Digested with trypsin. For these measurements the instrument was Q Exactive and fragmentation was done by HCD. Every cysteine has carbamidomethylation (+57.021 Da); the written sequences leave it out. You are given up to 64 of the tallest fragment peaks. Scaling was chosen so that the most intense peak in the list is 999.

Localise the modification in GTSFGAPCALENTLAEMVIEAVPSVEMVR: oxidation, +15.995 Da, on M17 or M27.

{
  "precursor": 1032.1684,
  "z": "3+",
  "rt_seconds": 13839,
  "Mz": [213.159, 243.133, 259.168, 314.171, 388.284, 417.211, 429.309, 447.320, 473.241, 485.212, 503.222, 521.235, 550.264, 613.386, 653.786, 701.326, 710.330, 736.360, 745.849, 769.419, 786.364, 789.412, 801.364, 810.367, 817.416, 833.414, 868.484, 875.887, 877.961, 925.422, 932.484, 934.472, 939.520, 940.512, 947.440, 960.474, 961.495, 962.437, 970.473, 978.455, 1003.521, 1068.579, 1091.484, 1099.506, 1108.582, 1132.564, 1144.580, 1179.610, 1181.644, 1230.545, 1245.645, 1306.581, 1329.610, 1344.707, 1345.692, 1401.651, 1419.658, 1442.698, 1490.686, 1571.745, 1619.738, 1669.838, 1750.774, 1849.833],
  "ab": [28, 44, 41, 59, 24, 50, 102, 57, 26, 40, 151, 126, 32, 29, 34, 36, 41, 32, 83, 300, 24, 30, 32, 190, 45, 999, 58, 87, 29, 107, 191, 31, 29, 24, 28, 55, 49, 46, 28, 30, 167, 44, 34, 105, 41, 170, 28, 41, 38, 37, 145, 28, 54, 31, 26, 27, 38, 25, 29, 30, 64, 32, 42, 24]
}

Fits M27, not M17: y7 at 833.414, y8 at 932.484 and y10 at 1132.564. The peptide is GTSFGAPCALENTLAEMVIEAVPSVEM[Oxidation]VR; the site is M27.

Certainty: 0.99
Identified fragments: 833.414: y7; 769.419: y7-CH4SO; 932.484: y8; 1132.564: y10; 1003.521: y9; 503.222: b6-H2O; 1245.645: y11; 521.235: b6; 1619.738: b16; 314.171: internal-ALE; 868.484: y8-CH4SO; 417.211: y7^2; 962.437: b10; 243.133: internal-LE; 1750.774: b17; 1419.658: b14; 1181.644: y11-CH4SO; 1091.484: b11; 550.264: y4; 736.360: y6; 1344.707: y12; 1490.686: b15; 939.520: y9-CH4SO; 1306.581: b13; 213.159: internal-VI; 1401.651: b14-H2O; 473.241: internal-EMVI; 1849.833: b18